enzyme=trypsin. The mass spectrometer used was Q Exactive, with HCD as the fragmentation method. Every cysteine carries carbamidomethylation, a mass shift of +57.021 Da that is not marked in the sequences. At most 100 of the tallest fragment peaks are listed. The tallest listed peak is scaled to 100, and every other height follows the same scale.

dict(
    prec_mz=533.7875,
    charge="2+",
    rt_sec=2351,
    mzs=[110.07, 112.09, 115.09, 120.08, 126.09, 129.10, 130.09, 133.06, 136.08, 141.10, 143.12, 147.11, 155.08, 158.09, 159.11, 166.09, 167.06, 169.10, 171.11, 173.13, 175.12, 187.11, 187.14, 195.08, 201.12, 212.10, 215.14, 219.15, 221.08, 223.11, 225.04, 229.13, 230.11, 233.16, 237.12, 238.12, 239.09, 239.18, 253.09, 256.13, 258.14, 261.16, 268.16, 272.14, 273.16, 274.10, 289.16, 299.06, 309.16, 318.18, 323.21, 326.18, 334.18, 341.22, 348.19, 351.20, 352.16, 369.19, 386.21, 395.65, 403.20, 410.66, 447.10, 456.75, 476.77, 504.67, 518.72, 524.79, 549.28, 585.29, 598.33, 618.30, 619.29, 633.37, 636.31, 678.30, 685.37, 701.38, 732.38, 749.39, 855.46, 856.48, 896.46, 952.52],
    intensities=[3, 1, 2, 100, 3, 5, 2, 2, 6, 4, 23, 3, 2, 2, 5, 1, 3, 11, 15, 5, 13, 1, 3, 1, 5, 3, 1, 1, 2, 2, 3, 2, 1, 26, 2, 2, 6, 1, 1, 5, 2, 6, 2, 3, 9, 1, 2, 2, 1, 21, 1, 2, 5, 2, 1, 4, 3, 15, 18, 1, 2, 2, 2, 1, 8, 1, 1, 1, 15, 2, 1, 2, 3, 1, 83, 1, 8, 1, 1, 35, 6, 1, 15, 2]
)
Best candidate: GLFISYPNR (0.99)
Formula: C50H75N13O13 | Mass error: -0.3 ppm | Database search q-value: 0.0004
Identified fragments: 175.12 [y1], 289.16 [y2], 386.21 [y3], 549.28 [y4], 636.31 [y5], 749.39 [y6], 896.46 [y7], 171.11 [b2], 318.18 [b3], 158.09 [y1-NH3], 272.14 [y2-NH3], 369.19 [y3-NH3], 618.30 [y5-H2O], 619.29 [y5-NH3], 143.12 [a2], 173.13 [internal-IS-CO], 201.12 [internal-IS], 212.10 [internal-PN], 233.16 [internal-LF-CO], 261.16 [internal-LF], 348.19 [internal-FIS], 112.09 [R-NH3 immonium], 120.08 [F immonium], 136.08 [Y immonium]